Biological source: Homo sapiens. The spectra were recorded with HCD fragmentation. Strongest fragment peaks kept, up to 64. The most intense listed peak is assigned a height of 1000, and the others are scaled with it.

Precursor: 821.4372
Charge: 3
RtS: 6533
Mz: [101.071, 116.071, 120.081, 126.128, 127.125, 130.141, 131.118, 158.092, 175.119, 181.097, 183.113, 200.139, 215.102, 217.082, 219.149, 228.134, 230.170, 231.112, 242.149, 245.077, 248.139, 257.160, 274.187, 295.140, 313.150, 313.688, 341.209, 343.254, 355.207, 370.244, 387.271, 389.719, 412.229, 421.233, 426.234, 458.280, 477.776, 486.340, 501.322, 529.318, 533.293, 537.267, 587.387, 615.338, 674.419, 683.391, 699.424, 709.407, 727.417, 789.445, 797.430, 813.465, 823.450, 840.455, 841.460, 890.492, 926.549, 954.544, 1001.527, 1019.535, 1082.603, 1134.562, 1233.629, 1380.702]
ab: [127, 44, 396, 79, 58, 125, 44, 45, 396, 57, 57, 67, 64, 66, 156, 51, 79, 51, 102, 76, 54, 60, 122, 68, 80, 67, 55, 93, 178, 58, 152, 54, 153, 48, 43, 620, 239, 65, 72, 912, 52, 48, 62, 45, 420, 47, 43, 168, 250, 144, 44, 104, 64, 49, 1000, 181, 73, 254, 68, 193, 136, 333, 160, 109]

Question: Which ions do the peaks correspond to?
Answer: [(101.07, "immonium Q"), (120.08, "immonium F"), (158.09, "y1-NH3"), (175.12, "y1"), (257.16, "y2-NH3"), (274.19, "y2"), (295.14, "internal PTN-H2O"), (313.15, "internal PTN"), (370.24, "y3-NH3"), (387.27, "y3"), (426.23, "internal PTNL"), (486.34, "y4"), (587.39, "y5"), (674.42, "y6"), (789.45, "y7"), (890.49, "y8"), (1001.53, "y9-H2O"), (1019.54, "y9"), (1134.56, "y10"), (1233.63, "y11"), (1380.70, "y12")]

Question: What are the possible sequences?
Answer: TKLDAPTNLQFVN[+0.9840]ETDSTVLVR (near certain)